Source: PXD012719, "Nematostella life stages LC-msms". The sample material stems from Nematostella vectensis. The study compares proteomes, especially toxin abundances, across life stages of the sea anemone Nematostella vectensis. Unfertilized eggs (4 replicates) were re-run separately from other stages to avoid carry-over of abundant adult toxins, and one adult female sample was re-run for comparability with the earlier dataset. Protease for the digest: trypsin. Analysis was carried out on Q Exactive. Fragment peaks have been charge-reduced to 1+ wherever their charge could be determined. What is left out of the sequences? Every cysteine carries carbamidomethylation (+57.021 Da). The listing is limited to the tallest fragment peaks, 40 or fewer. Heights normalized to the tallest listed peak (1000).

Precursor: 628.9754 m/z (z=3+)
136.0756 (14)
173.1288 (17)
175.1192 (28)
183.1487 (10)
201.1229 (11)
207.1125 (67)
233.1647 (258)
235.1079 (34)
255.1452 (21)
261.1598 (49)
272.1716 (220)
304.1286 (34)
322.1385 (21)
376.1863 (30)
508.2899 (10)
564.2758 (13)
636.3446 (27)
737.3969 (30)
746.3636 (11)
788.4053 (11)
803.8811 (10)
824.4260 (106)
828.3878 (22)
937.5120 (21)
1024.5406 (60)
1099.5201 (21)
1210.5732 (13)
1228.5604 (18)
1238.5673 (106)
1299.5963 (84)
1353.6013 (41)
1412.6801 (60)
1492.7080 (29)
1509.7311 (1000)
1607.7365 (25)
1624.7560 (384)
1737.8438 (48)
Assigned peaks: Y immonium (136.0756), y1 (175.1192), a2 (233.1647), y2-NH3 (255.1452), b2 (261.1598), y2 (272.1716), b3 (376.1863), y4 (564.2758), y12-H2O++ (746.3636), y13-H2O++ (803.8811), y6 (828.3878), y8 (1099.5201), y9 (1228.5604), y10 (1299.5963), y11 (1412.6801), y12-NH3 (1492.7080), y12 (1509.7311), y13-NH3 (1607.7365), y13 (1624.7560), y14 (1737.8438)
Match: FIDPLAERDTYYEPR
Match confidence: firm
Mods: none
Elemental formula: C86H125N21O27
Error: -0.5 ppm
Bond coverage: 11 of 14
Measured neutral mass: 1883.904 Da
Specificity: one end was not made by the enzyme